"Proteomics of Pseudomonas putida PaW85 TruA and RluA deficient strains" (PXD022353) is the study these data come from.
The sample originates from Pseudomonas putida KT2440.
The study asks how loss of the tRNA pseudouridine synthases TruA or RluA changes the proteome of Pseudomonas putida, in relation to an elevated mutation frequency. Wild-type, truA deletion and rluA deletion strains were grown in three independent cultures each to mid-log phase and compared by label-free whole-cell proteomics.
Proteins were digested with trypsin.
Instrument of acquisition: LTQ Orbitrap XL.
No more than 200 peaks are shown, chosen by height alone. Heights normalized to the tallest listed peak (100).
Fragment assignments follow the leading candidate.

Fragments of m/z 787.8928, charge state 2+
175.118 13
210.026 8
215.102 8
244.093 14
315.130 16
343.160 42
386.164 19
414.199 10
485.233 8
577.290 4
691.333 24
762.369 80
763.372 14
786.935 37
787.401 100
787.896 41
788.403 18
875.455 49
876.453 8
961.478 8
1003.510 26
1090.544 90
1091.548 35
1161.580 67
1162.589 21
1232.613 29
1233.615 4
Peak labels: 175.118 = y1 | 577.290 = y5 | 691.333 = y6 | 762.369 = y7 | 875.455 = y8 | 1003.510 = y9 | 1090.544 = y10 | 1161.580 = y11 | 1232.613 = y12 | 215.102 = b2 | 343.160 = b3 | 414.199 = b4 | 485.233 = b5 | 244.093 = internal-DQ | 315.130 = internal-DQA | 386.164 = internal-DQAA | 763.372 = y7+i | 876.453 = y8+i | 1091.548 = y10+i | 1162.589 = y11+i | 1233.615 = y12+i
Top hit: VDQAASQIANTTAER (prob. 99%)
Mods: none
Chemical formula: C63H107N21O26
Precursor error: +0.9 ppm
Explained intensity: 73%
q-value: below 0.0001
Protein: Pyrroloquinoline quinone biosynthesis protein PqqE (PP_0367, Q88QW7)
Species: Pseudomonas putida
Neutral mass: 1573.771 Da